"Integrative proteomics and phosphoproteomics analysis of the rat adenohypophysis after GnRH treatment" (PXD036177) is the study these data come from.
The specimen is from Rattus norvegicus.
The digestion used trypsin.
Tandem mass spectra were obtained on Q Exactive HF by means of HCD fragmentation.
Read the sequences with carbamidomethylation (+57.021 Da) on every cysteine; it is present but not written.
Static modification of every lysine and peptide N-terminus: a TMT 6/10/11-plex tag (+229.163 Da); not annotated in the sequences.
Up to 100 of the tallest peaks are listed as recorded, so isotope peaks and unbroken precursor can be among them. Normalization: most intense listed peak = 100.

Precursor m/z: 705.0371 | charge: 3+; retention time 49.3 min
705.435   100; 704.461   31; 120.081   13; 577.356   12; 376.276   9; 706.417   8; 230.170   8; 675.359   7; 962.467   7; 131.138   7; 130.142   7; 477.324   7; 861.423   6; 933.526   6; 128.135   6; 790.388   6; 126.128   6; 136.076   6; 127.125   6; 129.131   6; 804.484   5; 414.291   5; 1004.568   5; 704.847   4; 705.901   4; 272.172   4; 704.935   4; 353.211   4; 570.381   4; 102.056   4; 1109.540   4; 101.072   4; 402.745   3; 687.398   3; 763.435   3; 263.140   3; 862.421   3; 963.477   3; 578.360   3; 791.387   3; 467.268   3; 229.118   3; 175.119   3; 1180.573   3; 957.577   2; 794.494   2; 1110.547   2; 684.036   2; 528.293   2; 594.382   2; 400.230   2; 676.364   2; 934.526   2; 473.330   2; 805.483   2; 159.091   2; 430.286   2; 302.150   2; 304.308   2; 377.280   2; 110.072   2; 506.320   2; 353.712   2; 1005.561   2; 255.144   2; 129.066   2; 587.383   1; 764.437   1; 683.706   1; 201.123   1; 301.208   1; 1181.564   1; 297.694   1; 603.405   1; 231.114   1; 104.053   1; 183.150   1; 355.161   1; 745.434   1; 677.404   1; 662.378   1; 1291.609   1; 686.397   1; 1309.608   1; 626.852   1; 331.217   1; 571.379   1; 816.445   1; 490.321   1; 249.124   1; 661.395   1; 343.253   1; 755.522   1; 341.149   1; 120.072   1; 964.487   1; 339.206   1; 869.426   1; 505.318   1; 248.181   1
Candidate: ALYQVEAFTADFQQPR
ID confidence: almost certain
Modified residues: only the fixed ones; Formula: C94[13C]4H146N23[15N]O28; Explained intensity: 43%; Cleavages seen: 14 of 15; Protein match: Serpin family A member 3M (Serpina3m, F1LR92); Organism: Rattus norvegicus; Measured neutral mass: 2112.089 Da; Order taken from the database: Q4-V5
What each peak is:
ion	m/z
F immonium	120.081
b3	577.356
whole tag	230.170
y5	675.359
y8	962.467
tag reporter	131.138
tag reporter	130.142
y7	861.423
b6	933.526
tag reporter	128.135
y6	790.388
tag reporter	126.128
Y immonium	136.076
tag reporter	127.125
tag reporter	129.131
b5	804.484
b2	414.291
b7	1004.568
y2	272.172
E immonium	102.056
y9	1109.540
Q immonium	101.072
b4-H2O	687.398
y7 M+1	862.421
y8 M+1	963.477
b3 M+1	578.360
y6 M+1	791.387
VE internal	229.118
y1	175.119
y10	1180.573
y9 M+1	1110.547
y4	528.293
y3	400.230
y5 M+1	676.364
b6 M+1	934.526
b5 M+1	805.483
y2-NH3	255.144
VE-CO internal	201.123
b1	301.208
FT-H2O internal	231.114
y11-H2O	1291.609
y11	1309.608
FT internal	249.124
y8 M+2	964.487